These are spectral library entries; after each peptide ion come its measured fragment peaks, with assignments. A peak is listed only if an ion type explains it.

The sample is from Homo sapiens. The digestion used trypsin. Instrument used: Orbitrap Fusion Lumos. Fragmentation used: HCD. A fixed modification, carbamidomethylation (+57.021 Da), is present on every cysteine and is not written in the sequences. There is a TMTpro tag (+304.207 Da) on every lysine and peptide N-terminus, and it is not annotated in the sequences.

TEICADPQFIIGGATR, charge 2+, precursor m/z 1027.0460
175.119	2	y1
226.118	2	PQ internal
305.214	4	intact tag
406.262	5	b1
461.247	4	y5
486.270	2	PQFI internal
535.305	7	b2
574.331	3	y6
620.395	2	a3
648.388	6	b3
808.419	3	b4
879.456	2	b5
976.472	2	b6-H2O
994.483	32	b6
1018.037	4	prec-H2O++
1042.568	4	y10-NH3
1059.593	100	y10
1174.618	3	y11
1219.590	2	b8
1405.687	7	y13
1518.772	5	y14
1647.811	3	y15
Match confidence: probable

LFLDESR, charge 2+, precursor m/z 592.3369
120.081	9	imm(F)
158.092	12	y1-NH3
175.119	32	y1
245.124	13	y2-NH3
262.151	100	y2
305.214	16	intact tag
373.183	6	y3-H2O
374.166	5	y3-NH3
390.303	12	a1
391.193	96	y3
418.299	37	b1
489.193	4	y4-NH3
506.220	8	y4
565.367	30	b2
583.330	12	prec-H2O++
619.304	8	y5
678.451	15	b3
749.344	5	y6-NH3
766.372	19	y6
793.478	61	b4
894.526	7	a5
922.520	33	b5
Match confidence: confident

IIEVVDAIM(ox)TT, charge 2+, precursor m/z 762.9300
305.215	18	intact tag
350.138	29	y3-H2O
418.299	35	b1
531.385	15	b2
660.426	69	b3
759.494	100	b4
858.564	34	b5
973.589	81	b6
1044.627	65	b7
Match confidence: confident